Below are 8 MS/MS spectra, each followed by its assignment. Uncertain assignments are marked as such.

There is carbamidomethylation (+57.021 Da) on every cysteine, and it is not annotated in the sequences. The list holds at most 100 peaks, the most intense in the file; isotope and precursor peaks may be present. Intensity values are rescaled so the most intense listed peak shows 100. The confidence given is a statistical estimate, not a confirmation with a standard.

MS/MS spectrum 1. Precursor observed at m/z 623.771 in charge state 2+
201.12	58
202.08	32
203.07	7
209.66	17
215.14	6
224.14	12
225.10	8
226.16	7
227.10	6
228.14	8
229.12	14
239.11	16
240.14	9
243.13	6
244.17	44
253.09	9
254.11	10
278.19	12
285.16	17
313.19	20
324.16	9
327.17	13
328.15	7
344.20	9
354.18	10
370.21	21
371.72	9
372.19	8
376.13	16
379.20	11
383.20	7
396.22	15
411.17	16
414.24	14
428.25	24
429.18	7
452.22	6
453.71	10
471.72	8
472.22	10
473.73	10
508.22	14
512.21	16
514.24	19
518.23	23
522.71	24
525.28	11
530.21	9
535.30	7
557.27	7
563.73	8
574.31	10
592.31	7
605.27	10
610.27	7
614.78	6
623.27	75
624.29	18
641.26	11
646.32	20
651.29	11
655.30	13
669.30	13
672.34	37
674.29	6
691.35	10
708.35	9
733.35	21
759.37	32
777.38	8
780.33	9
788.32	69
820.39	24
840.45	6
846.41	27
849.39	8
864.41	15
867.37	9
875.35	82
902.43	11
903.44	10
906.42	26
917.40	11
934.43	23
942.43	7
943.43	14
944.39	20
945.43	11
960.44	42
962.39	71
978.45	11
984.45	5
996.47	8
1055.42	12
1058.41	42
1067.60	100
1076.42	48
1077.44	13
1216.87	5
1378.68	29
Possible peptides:
1. GLNSSFETS[Phospho]PK (very strong)
Fragment annotation: 244.17 [y2], 411.17 [y3], 512.21 [y4], 641.26 [y5], 788.32 [y6], 875.35 [y7], 962.39 [y8], 1076.42 [y9], 285.16 [b3], 372.19 [b4], 226.16 [y2-H2O], 313.19 [y3-H3PO4], 414.24 [y4-H3PO4], 777.38 [y7-H3PO4], 429.18 [y7-H2O(2+)], 864.41 [y8-H3PO4], 944.39 [y8-H2O], 978.45 [y9-H3PO4], 1058.41 [y9-H2O], 530.21 [y9-NH3(2+)], 354.18 [b4-H2O], 614.78 [parent-H2O(2+)]

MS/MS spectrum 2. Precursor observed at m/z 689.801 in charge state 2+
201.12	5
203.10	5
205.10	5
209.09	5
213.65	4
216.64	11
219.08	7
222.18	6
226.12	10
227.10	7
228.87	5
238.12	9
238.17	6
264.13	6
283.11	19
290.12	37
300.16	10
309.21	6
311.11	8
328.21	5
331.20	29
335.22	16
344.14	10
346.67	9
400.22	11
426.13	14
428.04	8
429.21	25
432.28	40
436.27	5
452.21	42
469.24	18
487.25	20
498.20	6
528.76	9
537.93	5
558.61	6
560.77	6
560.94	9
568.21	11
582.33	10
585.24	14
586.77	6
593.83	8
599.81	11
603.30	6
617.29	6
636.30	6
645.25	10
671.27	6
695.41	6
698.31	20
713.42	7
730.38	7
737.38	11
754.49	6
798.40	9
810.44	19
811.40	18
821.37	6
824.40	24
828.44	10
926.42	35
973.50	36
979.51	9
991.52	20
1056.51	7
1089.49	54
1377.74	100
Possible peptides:
1. AAM[Oxidation]YDIISS[Phospho]PSK (strong)
Fragment annotation: 331.20 [y3], 498.20 [y4], 585.24 [y5], 698.31 [y6], 811.40 [y7], 926.42 [y8], 1089.49 [y9], 290.12 [b3], 568.21 [b5], 400.22 [y4-H3PO4], 487.25 [y5-H3PO4], 713.42 [y7-H3PO4], 828.44 [y8-H3PO4], 991.52 [y9-H3PO4], 226.12 [b3-CH4SO], 730.38 [b7-CH4SO], 426.13 [internal-M[Oxidation]YD]

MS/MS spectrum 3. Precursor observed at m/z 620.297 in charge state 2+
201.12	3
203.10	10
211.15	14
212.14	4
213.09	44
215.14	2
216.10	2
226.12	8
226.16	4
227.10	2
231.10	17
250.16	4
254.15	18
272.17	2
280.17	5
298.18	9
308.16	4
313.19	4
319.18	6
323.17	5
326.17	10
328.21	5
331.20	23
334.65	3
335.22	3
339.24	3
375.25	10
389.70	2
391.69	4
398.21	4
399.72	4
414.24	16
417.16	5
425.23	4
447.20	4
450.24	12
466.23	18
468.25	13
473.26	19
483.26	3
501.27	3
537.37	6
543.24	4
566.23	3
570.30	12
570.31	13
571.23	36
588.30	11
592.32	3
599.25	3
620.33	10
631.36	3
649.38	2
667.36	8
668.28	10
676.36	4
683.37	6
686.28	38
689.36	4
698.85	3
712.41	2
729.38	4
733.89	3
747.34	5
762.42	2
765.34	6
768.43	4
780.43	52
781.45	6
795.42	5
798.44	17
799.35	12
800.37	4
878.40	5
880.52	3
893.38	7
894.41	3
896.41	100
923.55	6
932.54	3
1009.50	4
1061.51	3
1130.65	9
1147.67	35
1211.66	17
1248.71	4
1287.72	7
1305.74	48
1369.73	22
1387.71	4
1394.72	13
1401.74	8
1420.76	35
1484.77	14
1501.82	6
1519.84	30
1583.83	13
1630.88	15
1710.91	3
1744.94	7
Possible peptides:
1. ETLPISST[Phospho]PSK (strong)
2. ETLPISS[Phospho]TPSK (very weak)
Fragment annotation for the leading candidate: 331.20 [y3], 599.25 [y5], 686.28 [y6], 799.35 [y7], 896.41 [y8], 1009.50 [y9], 231.10 [b2], 313.19 [y3-H2O], 414.24 [y4-H3PO4], 501.27 [y5-H3PO4], 588.30 [y6-H3PO4], 798.44 [y8-H3PO4], 878.40 [y8-H2O], 399.72 [y8-H3PO4(2+)], 213.09 [b2-H2O], 326.17 [b3-H2O], 203.10 [a2], 280.17 [internal-PIS-H2O], 298.18 [internal-PIS]

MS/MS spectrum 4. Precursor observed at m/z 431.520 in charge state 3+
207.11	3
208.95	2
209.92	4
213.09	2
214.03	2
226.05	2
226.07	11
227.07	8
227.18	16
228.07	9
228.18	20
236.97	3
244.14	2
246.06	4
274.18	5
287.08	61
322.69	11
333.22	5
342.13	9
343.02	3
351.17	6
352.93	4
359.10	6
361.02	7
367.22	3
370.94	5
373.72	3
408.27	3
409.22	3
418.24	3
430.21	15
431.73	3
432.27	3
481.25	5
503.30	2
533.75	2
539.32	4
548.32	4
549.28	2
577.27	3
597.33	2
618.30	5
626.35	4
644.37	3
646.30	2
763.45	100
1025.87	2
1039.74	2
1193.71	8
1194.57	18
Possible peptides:
1. RSEGFS[Phospho]MDRK (strong)
Fragment annotation: 418.24 [y3], 549.28 [y4], 244.14 [b2], 577.27 [b5], 618.30 [y5-H3PO4], 646.30 [b6-H3PO4]

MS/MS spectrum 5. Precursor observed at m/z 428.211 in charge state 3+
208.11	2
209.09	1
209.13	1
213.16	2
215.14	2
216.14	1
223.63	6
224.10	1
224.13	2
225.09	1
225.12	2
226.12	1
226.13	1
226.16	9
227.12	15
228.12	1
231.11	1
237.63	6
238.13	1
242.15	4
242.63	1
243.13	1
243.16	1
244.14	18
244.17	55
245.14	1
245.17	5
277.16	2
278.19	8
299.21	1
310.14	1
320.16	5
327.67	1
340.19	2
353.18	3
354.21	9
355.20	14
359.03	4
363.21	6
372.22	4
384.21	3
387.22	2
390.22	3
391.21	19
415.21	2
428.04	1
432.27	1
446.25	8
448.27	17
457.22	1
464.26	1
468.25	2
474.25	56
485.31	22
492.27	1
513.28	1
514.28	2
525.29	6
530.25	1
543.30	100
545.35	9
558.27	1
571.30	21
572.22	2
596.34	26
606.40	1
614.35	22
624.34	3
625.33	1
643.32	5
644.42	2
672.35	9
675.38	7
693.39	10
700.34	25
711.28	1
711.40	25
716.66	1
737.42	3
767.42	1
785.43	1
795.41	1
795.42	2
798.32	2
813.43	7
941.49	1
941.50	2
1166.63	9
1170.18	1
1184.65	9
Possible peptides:
1. SRFT[Phospho]PELQPK (very strong)
Fragment annotation: 244.17 [y2], 372.22 [y3], 485.31 [y4], 243.16 [y4(2+)], 614.35 [y5], 711.40 [y6], 244.14 [b2], 391.21 [b3], 798.32 [b6], 226.16 [y2-H2O], 354.21 [y3-H2O], 355.20 [y3-NH3], 596.34 [y5-H2O], 693.39 [y6-H2O], 226.13 [b2-H2O], 227.12 [b2-NH3], 474.25 [b4-H3PO4], 237.63 [b4-H3PO4(2+)], 571.30 [b5-H3PO4], 700.34 [b6-H3PO4], 813.43 [b7-H3PO4], 941.49 [b8-H3PO4], 363.21 [a3], 215.14 [internal-EL-CO], 225.12 [internal-EL-H2O], 242.15 [internal-LQ], 243.13 [internal-EL], 340.19 [internal-PEL], 468.25 [internal-PELQ], 216.14 [internal-EL-CO 13C], 228.12 [b2-NH3 13C], 238.13 [b4-H3PO4(2+) 13C], 245.14 [b2 13C], 245.17 [y2 13C]

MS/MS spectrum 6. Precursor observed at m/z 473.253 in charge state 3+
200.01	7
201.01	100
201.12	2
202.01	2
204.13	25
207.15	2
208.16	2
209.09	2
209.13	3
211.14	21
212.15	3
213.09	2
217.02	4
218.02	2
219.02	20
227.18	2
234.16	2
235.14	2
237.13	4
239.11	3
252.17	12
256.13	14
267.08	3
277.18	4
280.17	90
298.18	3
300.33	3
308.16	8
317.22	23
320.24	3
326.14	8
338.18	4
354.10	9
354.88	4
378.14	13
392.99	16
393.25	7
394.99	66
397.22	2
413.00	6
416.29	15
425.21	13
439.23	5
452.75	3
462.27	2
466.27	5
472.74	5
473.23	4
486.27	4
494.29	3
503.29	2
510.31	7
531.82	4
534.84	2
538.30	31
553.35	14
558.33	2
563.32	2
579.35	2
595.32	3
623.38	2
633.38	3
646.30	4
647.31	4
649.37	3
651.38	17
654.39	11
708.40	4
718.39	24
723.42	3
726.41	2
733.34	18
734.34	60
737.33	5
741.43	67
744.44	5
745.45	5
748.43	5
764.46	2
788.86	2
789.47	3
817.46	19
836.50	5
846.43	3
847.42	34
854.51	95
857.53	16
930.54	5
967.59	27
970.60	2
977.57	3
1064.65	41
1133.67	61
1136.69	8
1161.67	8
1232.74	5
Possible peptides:
1. S[Phospho]VSPLLSTHVLGK (moderate)
2. SVS[Phospho]PLLSTHVLGK (very weak)
Fragment annotation for the leading candidate: 204.13 [y2], 317.22 [y3], 416.29 [y4], 553.35 [y5], 277.18 [y5(2+)], 654.39 [y6], 741.43 [y7], 854.51 [y8], 967.59 [y9], 1064.65 [y10], 267.08 [b2], 354.10 [b3], 723.42 [y7-H2O], 836.50 [y8-H2O], 1133.67 [y11-H2O], 1232.74 [y12-H2O], 256.13 [b3-H3PO4], 466.27 [b5-H3PO4], 579.35 [b6-H3PO4], 452.75 [b9-H3PO4(2+)], 280.17 [internal-SPL-H2O], 298.18 [internal-SPL], 326.14 [internal-STH], 338.18 [internal-THV], 425.21 [internal-STHV], 439.23 [internal-LSTH], 649.37 [internal-PLLSTH]

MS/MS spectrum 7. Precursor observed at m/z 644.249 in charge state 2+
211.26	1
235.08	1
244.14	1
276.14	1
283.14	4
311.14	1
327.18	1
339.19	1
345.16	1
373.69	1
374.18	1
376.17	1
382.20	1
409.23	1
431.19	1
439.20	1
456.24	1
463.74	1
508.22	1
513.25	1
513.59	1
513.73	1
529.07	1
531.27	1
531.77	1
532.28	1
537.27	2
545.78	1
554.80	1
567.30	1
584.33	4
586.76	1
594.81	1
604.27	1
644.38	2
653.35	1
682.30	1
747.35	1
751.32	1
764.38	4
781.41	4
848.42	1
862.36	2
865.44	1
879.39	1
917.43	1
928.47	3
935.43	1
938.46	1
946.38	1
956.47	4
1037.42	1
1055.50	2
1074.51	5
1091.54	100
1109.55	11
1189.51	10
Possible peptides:
1. YFQS[Phospho]PSRS[Phospho]R (weak)
2. YFQS[Phospho]PS[Phospho]RSR (very weak)
Fragment annotation for the leading candidate: 682.30 [y5], 311.14 [b2], 439.20 [b3], 946.38 [b7], 244.14 [y2-H3PO4], 584.33 [y5-H3PO4], 751.32 [y6-H3PO4], 376.17 [y6-H3PO4(2+)], 879.39 [y7-H3PO4], 513.73 [y8-H3PO4(2+)], 508.22 [b4-H3PO4], 848.42 [b7-H3PO4], 283.14 [a2]

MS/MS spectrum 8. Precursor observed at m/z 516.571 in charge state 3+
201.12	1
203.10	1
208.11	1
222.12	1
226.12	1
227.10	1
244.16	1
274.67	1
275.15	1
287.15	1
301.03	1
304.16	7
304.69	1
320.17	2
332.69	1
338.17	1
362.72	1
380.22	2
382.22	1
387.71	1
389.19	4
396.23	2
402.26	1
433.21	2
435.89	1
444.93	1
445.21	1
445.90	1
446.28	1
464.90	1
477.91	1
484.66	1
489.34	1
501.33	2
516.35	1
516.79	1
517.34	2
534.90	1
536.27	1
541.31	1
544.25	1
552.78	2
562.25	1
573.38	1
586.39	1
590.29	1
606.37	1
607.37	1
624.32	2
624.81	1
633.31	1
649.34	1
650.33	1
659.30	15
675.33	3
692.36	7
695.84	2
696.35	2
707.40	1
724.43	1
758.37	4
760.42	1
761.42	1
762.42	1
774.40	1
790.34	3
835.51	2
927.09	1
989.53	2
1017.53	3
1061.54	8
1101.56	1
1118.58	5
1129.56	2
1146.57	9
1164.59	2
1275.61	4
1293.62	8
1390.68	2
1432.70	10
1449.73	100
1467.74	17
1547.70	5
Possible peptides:
1. RYS[Phospho]FRVPEEER (very strong)
Fragment annotation: 304.16 [y2], 433.21 [y3], 562.25 [y4], 659.30 [y5], 758.37 [y6], 1061.54 [y8], 320.17 [b2], 790.34 [b5], 445.21 [b6(2+)], 1293.62 [y10-H3PO4], 389.19 [b3-H3PO4], 536.27 [b4-H3PO4], 692.36 [b5-H3PO4], 1017.53 [b8-H3PO4], 1146.57 [b9-H3PO4], 1275.61 [b10-H3PO4], 1547.70 [parent]

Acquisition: Taxonomy: Homo sapiens. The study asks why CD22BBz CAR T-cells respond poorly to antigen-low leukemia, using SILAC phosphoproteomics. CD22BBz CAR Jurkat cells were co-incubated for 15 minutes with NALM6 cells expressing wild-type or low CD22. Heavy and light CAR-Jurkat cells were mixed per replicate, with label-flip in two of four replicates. The protein sample was treated with trypsin for digestion. The instrument used was Q Exactive HF-X. Multiply charged fragments may be listed at their singly charged m/z, since the data were charge-deconvoluted.